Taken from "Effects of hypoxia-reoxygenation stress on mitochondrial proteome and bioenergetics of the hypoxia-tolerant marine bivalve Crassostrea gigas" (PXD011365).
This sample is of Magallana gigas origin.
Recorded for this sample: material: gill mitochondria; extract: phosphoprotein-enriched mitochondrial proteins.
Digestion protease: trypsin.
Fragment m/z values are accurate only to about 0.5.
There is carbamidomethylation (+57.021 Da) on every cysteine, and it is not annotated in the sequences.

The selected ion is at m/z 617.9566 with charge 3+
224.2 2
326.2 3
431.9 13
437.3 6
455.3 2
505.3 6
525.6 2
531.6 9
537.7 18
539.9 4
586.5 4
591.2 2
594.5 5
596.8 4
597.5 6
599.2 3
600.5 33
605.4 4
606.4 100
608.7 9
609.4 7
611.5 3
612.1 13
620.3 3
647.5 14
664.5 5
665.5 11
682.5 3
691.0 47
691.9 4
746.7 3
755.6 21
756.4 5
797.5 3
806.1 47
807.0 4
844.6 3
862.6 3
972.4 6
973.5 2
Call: QLTESTNTDNKDTQEK
Reliability: very high
Chemical formula: C73H122N22O34; Precursor mass error: -0.8 ppm; Matched intensity: 52%; Backbone bonds with an ion: 8 of 15; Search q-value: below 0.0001
Fragment annotation: 505.3 (y4) | 620.3 (y5) | 539.9 (y9^2) | 596.8 (y10^2) | 647.5 (y11^2) | 691.0 (y12^2) | 755.6 (y13^2) | 806.1 (y14^2) | 537.7 (y14^3) | 224.2 (b2-18) | 326.2 (b3-17) | 972.4 (b9-18) | 608.7 (b11-17^2) | 665.5 (b12-18^2) | 431.9 (y7^2 or y11^3) | 531.6 (y14-18^3 or y9-17^2) | 612.1 (parent-18^3) | 973.5 (b9-18+i)